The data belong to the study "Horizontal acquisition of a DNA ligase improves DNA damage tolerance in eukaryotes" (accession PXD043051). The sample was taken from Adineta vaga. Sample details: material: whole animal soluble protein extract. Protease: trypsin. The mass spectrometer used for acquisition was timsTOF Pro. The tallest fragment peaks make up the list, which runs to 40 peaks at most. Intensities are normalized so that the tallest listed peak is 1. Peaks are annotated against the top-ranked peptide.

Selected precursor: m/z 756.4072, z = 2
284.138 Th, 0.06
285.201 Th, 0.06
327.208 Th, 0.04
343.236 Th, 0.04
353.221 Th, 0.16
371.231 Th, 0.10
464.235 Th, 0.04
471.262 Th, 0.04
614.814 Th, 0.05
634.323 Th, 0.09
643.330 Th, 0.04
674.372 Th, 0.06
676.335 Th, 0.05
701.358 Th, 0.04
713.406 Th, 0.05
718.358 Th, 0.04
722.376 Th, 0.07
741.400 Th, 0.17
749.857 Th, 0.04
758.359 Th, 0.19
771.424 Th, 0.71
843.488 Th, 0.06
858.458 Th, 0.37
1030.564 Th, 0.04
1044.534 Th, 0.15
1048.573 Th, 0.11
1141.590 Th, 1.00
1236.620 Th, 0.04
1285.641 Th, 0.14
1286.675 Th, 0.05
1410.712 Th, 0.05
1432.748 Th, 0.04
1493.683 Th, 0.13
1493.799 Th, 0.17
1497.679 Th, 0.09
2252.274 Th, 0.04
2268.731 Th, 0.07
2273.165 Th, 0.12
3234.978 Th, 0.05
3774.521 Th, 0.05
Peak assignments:
| m/z | ion |
|---|---|
| 464.235 | y3 |
| 674.372 | y5 |
| 771.424 | y6 |
| 858.458 | y7 |
| 1044.534 | y8 |
| 1141.590 | y9 |
| 614.814 | y10^2 |
| 1285.641 | y11 |
| 643.330 | y11^2 |
| 371.231 | b4 |
| 741.400 | b7 |
| 1048.573 | b10 |
| 634.323 | y11-H2O^2 |
| 353.221 | b4-H2O |
| 1030.564 | b10-H2O |
| 343.236 | a4 |
| 713.406 | a7 |
| 284.138 | int PW |
Likeliest peptide: LLGSPWSPPIWMK, 99%
Calculated mass: 1510.8006 Da; Error: -0.5 ppm; Bond coverage: 8 of 12; Precursor neutral mass: 1510.800 Da; Order not fixed by the main ion series: P9-I10, W11-K13